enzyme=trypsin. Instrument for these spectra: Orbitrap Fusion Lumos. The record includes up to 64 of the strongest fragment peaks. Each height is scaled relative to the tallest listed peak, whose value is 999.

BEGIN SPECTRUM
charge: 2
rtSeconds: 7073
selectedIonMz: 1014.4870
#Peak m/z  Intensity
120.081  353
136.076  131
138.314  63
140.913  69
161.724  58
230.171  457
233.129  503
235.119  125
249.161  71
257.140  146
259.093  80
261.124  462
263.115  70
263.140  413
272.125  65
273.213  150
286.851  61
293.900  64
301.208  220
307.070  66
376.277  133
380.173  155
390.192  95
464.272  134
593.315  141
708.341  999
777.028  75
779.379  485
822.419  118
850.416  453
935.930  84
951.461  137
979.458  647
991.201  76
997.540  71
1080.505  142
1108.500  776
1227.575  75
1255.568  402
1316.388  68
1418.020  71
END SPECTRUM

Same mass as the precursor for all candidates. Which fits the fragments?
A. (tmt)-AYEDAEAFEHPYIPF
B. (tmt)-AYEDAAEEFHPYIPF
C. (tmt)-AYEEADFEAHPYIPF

B; (tmt)-AYEDAAEEFHPYIPF.

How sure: firm, 99%
Fragment ions: 120.081 is immonium F | 136.076 is immonium Y | 230.171 is whole tag | 233.129 is int PY-CO | 235.119 is int HP | 259.093 is int EE | 261.124 is int PY | 263.140 is y2+ | 272.125 is int AAE | 273.213 is a1+ | 301.208 is b1+ | 464.272 is b2+ | 593.315 is b3+ | 708.341 is b4+ | 779.379 is b5+ | 822.419 is a6+ | 850.416 is b6+ | 951.461 is a7+ | 979.458 is b7+ | 1080.505 is a8+ | 1108.500 is b8+ | 1227.575 is a9+ | 1255.568 is b9+